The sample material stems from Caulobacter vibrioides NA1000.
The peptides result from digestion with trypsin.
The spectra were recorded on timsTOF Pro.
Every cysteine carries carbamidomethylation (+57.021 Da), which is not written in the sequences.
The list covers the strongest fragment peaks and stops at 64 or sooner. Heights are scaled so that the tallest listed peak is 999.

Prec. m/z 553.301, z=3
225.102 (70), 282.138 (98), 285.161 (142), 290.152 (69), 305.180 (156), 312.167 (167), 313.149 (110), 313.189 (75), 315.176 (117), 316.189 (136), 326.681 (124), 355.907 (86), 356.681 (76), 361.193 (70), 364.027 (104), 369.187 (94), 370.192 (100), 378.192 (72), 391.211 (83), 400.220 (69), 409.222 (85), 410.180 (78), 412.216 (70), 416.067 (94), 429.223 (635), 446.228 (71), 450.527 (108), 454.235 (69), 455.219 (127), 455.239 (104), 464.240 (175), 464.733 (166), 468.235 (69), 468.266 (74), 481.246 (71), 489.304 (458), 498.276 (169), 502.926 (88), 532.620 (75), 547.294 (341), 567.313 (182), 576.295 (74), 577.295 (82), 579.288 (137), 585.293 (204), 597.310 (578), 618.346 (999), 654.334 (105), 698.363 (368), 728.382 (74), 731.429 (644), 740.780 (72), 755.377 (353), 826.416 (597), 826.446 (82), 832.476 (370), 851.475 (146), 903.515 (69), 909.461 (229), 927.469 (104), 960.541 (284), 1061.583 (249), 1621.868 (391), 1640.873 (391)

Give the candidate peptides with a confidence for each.
TGRNPATGATIEIAASK, 99%

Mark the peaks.
290.15 b6-H2O++; 305.18 y3; 315.18 b3; 369.19 b8-H2O++; 378.19 b8++; 429.22 b4; 464.24 b10++; 489.30 y5; 547.29 prec-H2O+++; 576.30 b12-H2O++; 585.29 b12++; 597.31 b6; 618.35 y6; 698.36 b7; 731.43 y7; 755.38 b8; 826.42 b9; 832.48 y8; 903.52 y9; 909.46 b10-H2O; 927.47 b10; 960.54 y10; 1061.58 y11